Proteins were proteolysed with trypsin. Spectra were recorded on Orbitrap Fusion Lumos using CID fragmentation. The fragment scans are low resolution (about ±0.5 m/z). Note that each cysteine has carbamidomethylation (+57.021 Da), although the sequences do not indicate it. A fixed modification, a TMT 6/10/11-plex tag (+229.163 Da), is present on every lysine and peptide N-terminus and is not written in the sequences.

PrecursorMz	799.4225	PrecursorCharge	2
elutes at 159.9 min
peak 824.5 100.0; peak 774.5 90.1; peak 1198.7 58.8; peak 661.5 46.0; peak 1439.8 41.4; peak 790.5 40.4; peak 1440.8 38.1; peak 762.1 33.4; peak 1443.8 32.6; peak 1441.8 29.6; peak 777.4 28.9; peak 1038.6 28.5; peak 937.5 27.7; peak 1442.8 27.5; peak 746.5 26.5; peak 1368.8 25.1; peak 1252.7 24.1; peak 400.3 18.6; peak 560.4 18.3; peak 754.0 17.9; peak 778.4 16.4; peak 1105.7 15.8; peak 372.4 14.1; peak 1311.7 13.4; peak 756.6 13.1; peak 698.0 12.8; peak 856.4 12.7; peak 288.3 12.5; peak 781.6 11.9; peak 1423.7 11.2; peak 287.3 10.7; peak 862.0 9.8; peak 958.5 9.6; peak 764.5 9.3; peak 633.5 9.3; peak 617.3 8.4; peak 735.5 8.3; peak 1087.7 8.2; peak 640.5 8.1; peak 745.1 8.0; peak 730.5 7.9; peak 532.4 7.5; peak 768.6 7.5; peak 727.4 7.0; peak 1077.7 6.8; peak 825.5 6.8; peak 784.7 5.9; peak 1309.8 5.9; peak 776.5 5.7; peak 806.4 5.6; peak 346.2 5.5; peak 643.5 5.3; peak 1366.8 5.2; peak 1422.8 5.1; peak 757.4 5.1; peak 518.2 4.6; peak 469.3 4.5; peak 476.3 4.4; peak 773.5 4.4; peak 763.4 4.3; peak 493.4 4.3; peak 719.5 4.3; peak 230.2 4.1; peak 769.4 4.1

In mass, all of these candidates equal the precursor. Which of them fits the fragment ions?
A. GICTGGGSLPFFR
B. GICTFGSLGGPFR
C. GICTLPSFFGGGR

It's C: GICTLPSFFGGGR.

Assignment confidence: confident, 99%
Peak identities:
287.3 b1+
346.2 y4+
372.4 a2+
400.3 b2+
469.3 y9++
476.3 y5-NH3+
493.4 y5+
532.4 a3+
560.4 b3+
633.5 a4+
640.5 y6+
643.5 b4-H2O+
661.5 b4+
727.4 y7+
746.5 a5+
756.6 b5-H2O+
774.5 b5+
790.5 precursor-H2O++
806.4 y8-H2O+
824.5 y8+
825.5 y8+ isotope
937.5 y9+
958.5 b7+
1038.6 y10+
1077.7 a8+
1087.7 b8-H2O+
1105.7 b8+
1198.7 y11+
1252.7 b9+
1309.8 b10+
1311.7 y12+
1366.8 b11+
1423.7 b12+